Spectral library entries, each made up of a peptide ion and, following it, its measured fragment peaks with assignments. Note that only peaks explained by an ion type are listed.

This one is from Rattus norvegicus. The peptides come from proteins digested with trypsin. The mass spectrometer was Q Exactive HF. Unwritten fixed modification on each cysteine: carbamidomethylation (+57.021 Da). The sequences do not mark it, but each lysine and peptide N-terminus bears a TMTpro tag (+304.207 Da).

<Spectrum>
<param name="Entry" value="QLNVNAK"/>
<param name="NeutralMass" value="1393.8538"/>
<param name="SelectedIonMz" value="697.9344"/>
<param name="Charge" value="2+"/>
<peaks>
  <pt Mz="305.215" i="31" assignment="intact tag"/>
  <pt Mz="405.278" i="22" assignment="a_1"/>
  <pt Mz="433.273" i="100" assignment="b_1"/>
  <pt Mz="451.320" i="45" assignment="y_1"/>
  <pt Mz="518.362" i="13" assignment="a_2"/>
  <pt Mz="522.357" i="37" assignment="y_2"/>
  <pt Mz="546.357" i="38" assignment="b_2"/>
  <pt Mz="619.373" i="5" assignment="y_3-NH3"/>
  <pt Mz="632.405" i="9" assignment="a_3"/>
  <pt Mz="636.400" i="74" assignment="y_3"/>
  <pt Mz="660.401" i="87" assignment="b_3"/>
  <pt Mz="731.473" i="9" assignment="a_4"/>
  <pt Mz="735.468" i="16" assignment="y_4"/>
  <pt Mz="759.468" i="30" assignment="b_4"/>
  <pt Mz="845.518" i="3" assignment="a_5"/>
  <pt Mz="849.511" i="17" assignment="y_5"/>
  <pt Mz="873.510" i="23" assignment="b_5"/>
  <pt Mz="944.548" i="13" assignment="b_6"/>
  <pt Mz="962.595" i="15" assignment="y_6"/>
</peaks>
</Spectrum>
Confidence: 0.99